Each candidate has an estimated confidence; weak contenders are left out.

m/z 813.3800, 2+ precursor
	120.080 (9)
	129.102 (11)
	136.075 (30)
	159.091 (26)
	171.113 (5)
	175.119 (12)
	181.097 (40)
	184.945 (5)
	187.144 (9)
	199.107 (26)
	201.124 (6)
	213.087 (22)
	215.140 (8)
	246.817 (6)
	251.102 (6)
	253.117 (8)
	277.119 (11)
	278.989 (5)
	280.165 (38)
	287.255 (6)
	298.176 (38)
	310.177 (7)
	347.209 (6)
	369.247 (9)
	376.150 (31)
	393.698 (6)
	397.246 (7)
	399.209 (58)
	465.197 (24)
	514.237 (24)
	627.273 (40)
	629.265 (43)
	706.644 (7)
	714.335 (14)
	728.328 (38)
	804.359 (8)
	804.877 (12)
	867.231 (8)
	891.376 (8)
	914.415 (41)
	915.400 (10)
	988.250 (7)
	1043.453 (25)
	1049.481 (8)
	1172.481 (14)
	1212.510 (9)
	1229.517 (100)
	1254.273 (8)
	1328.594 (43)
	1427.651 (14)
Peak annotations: 175.119: y1 | 399.209: y3 | 514.237: y4 | 629.265: y5 | 728.328: y6 | 914.415: y7 | 1043.453: y8 | 1172.481: y9 | 1229.517: y10 | 1328.594: y11 | 1427.651: y12 | 714.335: y12++ | 199.107: b2 | 298.176: b3 | 397.246: b4 | 181.097: b2-H2O | 280.165: b3-H2O | 171.113: a2 | 369.247: a4 | 804.877: prec-NH3++ | 201.124: int TV | 159.091: imm. W
Call: PTVVGEEWVDDHSR (0.99)
Modified residues: none
Calculated monoisotopic mass: 1624.7481 Da
Precursor error: -1.7 ppm
Matched intensity: 66%
Backbone bonds with an ion: 11 of 13
Source protein: Cornulin (CRNN, Q9UBG3)
Observed mass: 1624.745 Da

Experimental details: Species sampled: Homo sapiens. Which fragmentation method? HCD.